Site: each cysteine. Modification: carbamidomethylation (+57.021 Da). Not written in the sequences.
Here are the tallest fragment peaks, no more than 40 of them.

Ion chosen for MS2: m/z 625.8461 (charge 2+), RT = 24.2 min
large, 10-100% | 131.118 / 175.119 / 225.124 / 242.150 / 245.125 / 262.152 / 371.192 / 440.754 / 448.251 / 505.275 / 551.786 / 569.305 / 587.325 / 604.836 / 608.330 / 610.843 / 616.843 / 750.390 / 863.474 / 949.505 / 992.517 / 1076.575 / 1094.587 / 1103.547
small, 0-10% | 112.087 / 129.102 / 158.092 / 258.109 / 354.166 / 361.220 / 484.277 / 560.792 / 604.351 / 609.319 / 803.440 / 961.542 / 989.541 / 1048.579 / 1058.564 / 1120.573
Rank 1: LQELYRSVSR (very high, 99%)
Mods: none
Molecular formula: C54H91N17O17
Theoretical neutral mass: 1249.6779 Da
Error: -0.2 ppm
Share of listed intensity explained: 82%
Neutral mass: 1249.678 Da
Peak labels:
m/z 112.087: R-NH3 immonium
m/z 158.092: y1-NH3
m/z 175.119: y1
m/z 225.124: b2-NH3
m/z 242.150: b2
m/z 245.125: y2-NH3
m/z 258.109: QE internal
m/z 262.152: y2
m/z 354.166: b3-NH3
m/z 361.220: y3
m/z 371.192: b3
m/z 440.754: y7^2
m/z 448.251: y4
m/z 484.277: b4
m/z 505.275: y8^2
m/z 560.792: y9-NH3^2
m/z 569.305: y9^2
m/z 587.325: y5-NH3
m/z 604.351: y5
m/z 616.843: prec-H2O^2
m/z 750.390: y6-NH3
m/z 803.440: b6
m/z 863.474: y7-NH3
m/z 961.542: a8
m/z 989.541: b8
m/z 992.517: y8-NH3
m/z 1048.579: a9
m/z 1058.564: b9-H2O
m/z 1076.575: b9
m/z 1120.573: y9-NH3

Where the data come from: The sample: run type: standard. Fragmentation by HCD. The sample consists of synthetic peptides.